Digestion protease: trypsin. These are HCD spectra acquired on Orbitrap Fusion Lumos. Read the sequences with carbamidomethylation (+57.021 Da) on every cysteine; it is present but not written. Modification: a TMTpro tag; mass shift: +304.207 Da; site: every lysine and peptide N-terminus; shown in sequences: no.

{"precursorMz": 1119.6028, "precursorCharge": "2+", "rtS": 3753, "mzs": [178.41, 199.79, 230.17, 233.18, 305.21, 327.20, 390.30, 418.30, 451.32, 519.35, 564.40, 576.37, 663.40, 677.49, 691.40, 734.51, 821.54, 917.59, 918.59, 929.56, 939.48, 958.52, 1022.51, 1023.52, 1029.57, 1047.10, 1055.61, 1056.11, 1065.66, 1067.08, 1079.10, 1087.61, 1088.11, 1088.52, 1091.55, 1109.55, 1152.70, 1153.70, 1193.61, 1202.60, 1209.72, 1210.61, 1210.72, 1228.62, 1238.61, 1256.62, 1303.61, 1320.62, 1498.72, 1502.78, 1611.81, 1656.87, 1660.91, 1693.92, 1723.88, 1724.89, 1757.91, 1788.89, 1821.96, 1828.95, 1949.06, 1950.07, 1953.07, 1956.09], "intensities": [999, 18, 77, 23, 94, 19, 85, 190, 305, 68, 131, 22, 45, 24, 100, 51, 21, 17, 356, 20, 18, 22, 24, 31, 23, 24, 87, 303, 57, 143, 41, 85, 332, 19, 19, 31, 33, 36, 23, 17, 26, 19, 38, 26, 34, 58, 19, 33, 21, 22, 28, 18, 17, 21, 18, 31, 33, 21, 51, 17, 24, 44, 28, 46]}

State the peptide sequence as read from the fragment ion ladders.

With m/z 1119.6028 and charge 2+, the precursor has a neutral mass of 2237.191 Da.

y series, read from the C-terminus, beginning at water plus a proton (19.018):
y1 451.32: +432.30 = K(+304.21)
y2 564.40: +113.08 = L/I
y3 677.49: +113.09 = L/I
y4 734.51: +57.02 = G
y5 821.54: +87.03 = S
y6 918.59: +97.05 = P
y7 1065.66: +147.07 = F
y8 1152.70: +87.04 = S
What remains between the final y ion and the whole peptide (MH+)? 1085.50 = an unassigned stretch

b ladder (N-terminus first), start = proton (1.007):
b1 418.30: +417.29 = L/I with the terminal +304.21
b2 519.35: +101.05 = T
b3 576.37: +57.02 = G
b4 691.40: +115.03 = D
b6 939.48: +248.08 = a gap (could be M(+15.99) + T, in either order)
b(n) 1320.62: +381.14 = an unassigned stretch

Between the cleavages of b 939.48 and y 1152.70, by the precursor mass: 147.03 = M(+15.99)

That gives LTGD(248.08 Da)M(+15.99)SFPSGLLK; these steps do not settle the rest. L = Leu or Ile.

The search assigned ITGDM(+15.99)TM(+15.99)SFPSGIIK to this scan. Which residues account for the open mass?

M(+15.99)T accounts for the 248.08 gap (calc. 248.083).
Whole peptide: calculated 2237.193 Da, measured 2237.191.

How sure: 99%
Assignments: 305.21 [cleaved tag], 390.30 [a(1)], 418.30 [b(1)], 451.32 [y(1)], 519.35 [b(2)], 564.40 [y(2)], 576.37 [b(3)], 663.40 [a(4)], 677.49 [y(3)], 691.40 [b(4)], 734.51 [y(4)], 821.54 [y(5)], 918.59 [y(6)], 939.48 [b(6)], 1022.51 [b(7)-CH4SO], 1023.52 [b(7)-CH4SO M+1], 1065.66 [y(7)], 1087.61 [precursor-CH4SO 2+], 1109.55 [b(8)-CH4SO], 1152.70 [y(8)], 1153.70 [y(8) M+1], 1256.62 [b(9)-CH4SO], 1320.62 [b(9)], 1723.88 [b(14)-CH4SO], 1724.89 [b(14)-CH4SO M+1]